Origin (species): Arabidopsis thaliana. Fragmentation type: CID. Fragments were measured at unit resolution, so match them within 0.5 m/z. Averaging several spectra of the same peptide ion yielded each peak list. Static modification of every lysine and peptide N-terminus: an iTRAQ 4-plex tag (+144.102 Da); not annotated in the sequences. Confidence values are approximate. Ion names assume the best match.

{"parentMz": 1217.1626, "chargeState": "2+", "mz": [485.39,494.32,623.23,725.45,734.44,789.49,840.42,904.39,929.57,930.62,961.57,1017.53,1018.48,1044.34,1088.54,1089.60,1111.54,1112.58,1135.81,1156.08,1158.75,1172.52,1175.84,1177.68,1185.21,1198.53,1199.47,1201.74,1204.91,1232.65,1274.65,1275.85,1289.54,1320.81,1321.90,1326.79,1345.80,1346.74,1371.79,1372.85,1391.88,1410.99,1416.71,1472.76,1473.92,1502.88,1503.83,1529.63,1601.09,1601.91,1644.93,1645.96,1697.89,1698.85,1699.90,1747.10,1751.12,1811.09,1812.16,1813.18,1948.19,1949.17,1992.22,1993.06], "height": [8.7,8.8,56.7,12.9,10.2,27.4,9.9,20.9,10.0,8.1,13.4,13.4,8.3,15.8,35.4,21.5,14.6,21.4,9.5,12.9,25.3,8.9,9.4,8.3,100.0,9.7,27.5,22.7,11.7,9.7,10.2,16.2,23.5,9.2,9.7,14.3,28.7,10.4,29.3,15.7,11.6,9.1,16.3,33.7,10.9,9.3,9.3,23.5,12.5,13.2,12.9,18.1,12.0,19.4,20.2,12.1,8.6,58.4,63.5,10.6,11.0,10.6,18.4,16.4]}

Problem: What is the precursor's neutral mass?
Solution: Computed: 2432.311 Da. Method: (m/z − 1.00728) × 2.

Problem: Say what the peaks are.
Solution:
y7	789.49
y8	904.39
y9	1017.53
y10	1088.54
y11	1201.74
y13	1371.79
y14	1472.76
y15	1601.09
y17	1811.09
b3	494.32
b4	623.23
b7	961.57
b10	1232.65
b11	1345.80
b12	1416.71
b14	1644.93
b17	1992.22
b8-H2O	1044.34
y9 iso1	1018.48
y10 iso1	1089.60
b11 iso1	1346.74
y13 iso1	1372.85
y14 iso1	1473.92
y15 iso1	1601.91
y17 iso1	1812.16
b17 iso1	1993.06

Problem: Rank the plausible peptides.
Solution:
1) SVYEPLQTGLIAIDSM[+15.9949]IPIGR (secure)

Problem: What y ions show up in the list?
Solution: y7, y8, y9, y10, y11, y13, y14, y15 and y17.

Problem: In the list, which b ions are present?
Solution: b3, b4, b7, b10, b11, b12, b14 and b17.

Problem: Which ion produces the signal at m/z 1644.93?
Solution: The ion at m/z 1644.93 is b14, corresponding to the first 14 residues (SVYEPLQTGLIAID), charge 1+.